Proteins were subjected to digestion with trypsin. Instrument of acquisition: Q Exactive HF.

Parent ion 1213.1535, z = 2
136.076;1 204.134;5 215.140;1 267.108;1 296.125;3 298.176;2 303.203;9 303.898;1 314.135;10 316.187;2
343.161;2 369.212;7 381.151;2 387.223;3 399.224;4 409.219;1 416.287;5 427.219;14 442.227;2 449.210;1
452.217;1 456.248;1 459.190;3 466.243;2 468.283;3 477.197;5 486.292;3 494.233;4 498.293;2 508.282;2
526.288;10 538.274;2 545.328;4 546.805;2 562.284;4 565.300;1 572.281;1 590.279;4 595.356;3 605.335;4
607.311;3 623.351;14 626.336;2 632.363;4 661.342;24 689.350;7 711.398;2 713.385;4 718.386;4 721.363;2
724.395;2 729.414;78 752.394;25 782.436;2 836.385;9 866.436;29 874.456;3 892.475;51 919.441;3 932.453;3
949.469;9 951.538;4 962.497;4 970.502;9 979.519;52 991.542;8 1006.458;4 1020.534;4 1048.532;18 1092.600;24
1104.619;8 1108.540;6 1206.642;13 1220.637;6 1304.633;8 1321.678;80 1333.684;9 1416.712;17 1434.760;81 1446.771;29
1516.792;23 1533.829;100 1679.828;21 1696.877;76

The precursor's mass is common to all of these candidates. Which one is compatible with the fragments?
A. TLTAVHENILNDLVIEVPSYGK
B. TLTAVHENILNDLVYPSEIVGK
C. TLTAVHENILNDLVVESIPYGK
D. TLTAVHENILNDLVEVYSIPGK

Result: B, TLTAVHENILNDLVYPSEIVGK. The number of matched b and y ions is 21 for A, 27 for B, 21 for C and 21 for D.

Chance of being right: 99%
Assigned peaks: 1533.83 is b14, 1434.76 is b13, 1321.68 is b12, 729.41 is y7, 1696.88 is b15, 979.52 is b9, 892.48 is y8, 1446.77 is y13, 866.44 is b8, 752.39 is b7, 661.34 is b12^2+, 1092.60 is b10, 1516.79 is b14-NH3, 427.22 is int(PSEI), 623.35 is b6, 1206.64 is b11, 526.29 is int(PSEIV), 314.14 is int(PSE), 1333.68 is y12, 970.50 is y17^2+, 303.20 is y3, 1304.63 is b12-NH3, 991.54 is y9, 1104.62 is y10, 369.21 is b4-H2O, 416.29 is y4, 477.20 is int(YPSE), 204.13 is y2, 494.23 is int(HENI), 962.50 is b9-NH3, 605.34 is b6-H2O, 545.33 is y5, 399.22 is int(EIVG), 632.36 is y6, 387.22 is b4, 296.13 is int(PSE-H2O), 874.46 is y8-H2O, 486.29 is b5, 595.36 is a6, 468.28 is b5-H2O, 711.40 is y7-H2O, 316.19 is b3, 724.40 is a7, 381.15 is int(HEN), 343.16 is int(LND), 442.23 is int(NDLV), 298.18 is b3-H2O, 456.25 is int(ILND), 215.14 is b2, 409.22 is int(TAVH), 136.08 is immonium Y, 267.11 is int(HE)